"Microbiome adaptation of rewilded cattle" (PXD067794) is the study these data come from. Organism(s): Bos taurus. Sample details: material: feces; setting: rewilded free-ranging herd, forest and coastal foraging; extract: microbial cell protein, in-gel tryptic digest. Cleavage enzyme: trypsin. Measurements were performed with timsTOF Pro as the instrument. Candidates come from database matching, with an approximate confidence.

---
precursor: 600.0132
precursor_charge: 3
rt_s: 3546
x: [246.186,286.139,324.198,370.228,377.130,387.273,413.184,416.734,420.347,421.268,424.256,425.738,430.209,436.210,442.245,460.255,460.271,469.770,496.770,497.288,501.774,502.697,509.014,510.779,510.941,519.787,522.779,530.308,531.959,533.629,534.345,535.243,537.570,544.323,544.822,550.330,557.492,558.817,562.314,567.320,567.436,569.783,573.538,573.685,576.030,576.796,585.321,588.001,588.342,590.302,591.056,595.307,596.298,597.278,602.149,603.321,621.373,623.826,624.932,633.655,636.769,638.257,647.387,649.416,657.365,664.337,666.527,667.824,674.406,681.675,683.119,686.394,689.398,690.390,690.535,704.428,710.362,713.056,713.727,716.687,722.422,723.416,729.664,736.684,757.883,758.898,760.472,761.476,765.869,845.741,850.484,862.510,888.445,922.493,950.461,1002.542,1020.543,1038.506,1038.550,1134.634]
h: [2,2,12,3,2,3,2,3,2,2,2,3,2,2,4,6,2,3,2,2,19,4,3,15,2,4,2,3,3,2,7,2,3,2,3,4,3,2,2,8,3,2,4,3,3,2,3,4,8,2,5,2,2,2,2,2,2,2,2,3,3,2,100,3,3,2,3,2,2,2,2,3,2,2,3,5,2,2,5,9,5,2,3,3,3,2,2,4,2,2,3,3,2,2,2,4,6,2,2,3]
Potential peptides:
1. [+57.0215]-IHLISTQSTIPYVLR (prob. 0.55)
2. IH[+57.0215]LISTQSTIPYVLR (prob. 0.15)
Precursor neutral mass: 1797.018 Da
Assigned peaks for the first candidate:
387.273	y3
550.330	y4
647.387	y5
324.198	y5²⁺
760.472	y6
689.398	y12²⁺
534.345	b4
621.373	b5
722.422	b6
850.484	b7
425.738	b7²⁺
1038.550	b9
519.787	b9²⁺
416.734	b7-H2O²⁺
460.255	b8-H2O²⁺
1020.543	b9-H2O
510.779	b9-H2O²⁺
1134.634	b10-NH3
567.320	b10-H2O²⁺